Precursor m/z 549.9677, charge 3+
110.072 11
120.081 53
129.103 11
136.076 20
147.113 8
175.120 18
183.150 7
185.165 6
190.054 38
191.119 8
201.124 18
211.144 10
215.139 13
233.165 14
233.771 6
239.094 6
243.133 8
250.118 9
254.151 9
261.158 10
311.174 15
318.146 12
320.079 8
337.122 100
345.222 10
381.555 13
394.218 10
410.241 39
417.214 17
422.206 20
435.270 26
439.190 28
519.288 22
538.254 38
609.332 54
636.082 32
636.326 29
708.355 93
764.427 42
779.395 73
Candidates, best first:
  NPVVAQLFAGIVM[Dioxidation]EK | very likely
Modified residues: dioxidation on M13
Calculated mass: 1646.8702 Da
Precursor error: +6.7 ppm
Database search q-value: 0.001
From protein: Myosin-A (O00934)
Residues: 620-634
Order not shown by the fragments: N1-V3, A5-Q6, L7-F8, G10-I11, M13-E14
Ion assignments: {"120.081": "Imm-F", "129.103": "y1-H2O", "147.113": "y1", "233.165": "internal LF-CO", "261.158": "internal LF", "311.174": "b3", "410.241": "b4", "439.190": "y3", "538.254": "y4", "609.332": "b6", "708.355": "y6", "779.395": "y7"}

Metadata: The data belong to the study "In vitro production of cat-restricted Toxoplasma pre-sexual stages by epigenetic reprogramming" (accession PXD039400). Species listed for the study: Homo sapiens and Toxoplasma gondii RH. The digest was prepared with trypsin. Mass spectrometer used: Q Exactive HF.